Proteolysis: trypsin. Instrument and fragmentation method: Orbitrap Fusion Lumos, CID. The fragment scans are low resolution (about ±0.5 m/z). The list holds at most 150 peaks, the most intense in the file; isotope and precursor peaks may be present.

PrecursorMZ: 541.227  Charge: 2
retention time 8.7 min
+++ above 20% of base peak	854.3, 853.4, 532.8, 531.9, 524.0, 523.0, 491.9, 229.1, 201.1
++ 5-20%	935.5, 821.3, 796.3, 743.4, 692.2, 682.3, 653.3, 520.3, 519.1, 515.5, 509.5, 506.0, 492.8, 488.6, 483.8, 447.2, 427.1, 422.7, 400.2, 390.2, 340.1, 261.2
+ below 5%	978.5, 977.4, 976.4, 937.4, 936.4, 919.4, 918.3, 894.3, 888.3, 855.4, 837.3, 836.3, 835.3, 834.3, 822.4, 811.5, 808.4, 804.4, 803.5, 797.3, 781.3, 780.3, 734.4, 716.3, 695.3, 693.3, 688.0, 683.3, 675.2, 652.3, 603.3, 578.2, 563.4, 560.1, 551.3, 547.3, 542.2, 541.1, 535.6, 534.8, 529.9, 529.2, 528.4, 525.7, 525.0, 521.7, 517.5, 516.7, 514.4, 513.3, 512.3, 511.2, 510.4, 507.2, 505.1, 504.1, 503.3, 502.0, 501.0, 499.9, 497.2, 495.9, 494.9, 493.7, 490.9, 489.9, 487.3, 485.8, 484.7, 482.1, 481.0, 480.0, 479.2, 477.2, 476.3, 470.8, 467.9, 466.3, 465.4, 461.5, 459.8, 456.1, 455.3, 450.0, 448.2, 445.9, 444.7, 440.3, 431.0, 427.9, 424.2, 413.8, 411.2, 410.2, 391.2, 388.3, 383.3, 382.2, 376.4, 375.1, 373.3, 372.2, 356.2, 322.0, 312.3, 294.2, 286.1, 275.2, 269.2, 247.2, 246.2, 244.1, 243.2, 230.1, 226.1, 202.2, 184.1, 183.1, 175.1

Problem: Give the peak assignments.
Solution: 201.1: a2, 229.1: b2, 261.2: y2, 286.1: b3, 390.2: y3, 391.2: y3 13C, 400.2: b4, 427.1: y7(2+), 483.8: y8(2+), 519.1: y4, 520.3: y4 13C, 531.9: prec-18(2+), 682.3: y5, 683.3: y5 13C, 692.2: b6, 693.3: b6 13C, 796.3: y6, 797.3: y6 13C, 821.3: b7, 822.4: b7 13C, 836.3: y7-17, 837.3: y7-17 13C, 853.4: y7, 854.3: y7 13C

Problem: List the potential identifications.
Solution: DLGNM(diox)EENK
Confidence: 0.90

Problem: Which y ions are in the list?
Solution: y2, y3, y4, y5, y6, y7 and y8.

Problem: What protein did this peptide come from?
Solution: CD166 antigen (ALCAM, Q13740, Homo sapiens), residues 564 to 572.